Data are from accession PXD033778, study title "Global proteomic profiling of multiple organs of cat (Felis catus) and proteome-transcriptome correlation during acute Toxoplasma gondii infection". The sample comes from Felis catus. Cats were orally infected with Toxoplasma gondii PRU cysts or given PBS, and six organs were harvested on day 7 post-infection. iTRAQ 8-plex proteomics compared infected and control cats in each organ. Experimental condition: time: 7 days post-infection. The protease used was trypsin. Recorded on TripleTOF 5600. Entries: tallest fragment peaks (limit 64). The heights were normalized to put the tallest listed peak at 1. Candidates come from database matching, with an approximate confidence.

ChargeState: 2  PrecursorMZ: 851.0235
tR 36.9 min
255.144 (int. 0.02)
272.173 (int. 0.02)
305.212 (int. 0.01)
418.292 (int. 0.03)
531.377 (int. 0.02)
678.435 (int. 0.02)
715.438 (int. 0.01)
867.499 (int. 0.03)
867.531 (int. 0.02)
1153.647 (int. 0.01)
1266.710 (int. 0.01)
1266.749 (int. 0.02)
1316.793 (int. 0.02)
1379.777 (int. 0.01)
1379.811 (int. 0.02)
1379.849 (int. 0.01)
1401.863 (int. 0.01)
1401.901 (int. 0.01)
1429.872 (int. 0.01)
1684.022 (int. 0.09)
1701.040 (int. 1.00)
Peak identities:
255.144,y2-NH3
272.173,y2
305.212,tag ion
418.292,b1
531.377,b2
678.435,b3
715.438,b10^2
867.499,y8
1153.647,y10-NH3
1266.710,y11-NH3
1316.793,b9
1429.872,b10
1701.040,p
Candidate: [iTRAQ8plex]-ILFRPVASQLPR
Probability correct: 0.90
Modifications: an iTRAQ 8-plex tag on the N-terminus
Monoisotopic mass: 1700.0404 Da
Mass error: -4.7 ppm
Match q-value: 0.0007
Source protein: Prohibitin (PHB, A8WA76)
Protein positions: 94-105
Order not shown by the fragments: P5-Q9, P11-R12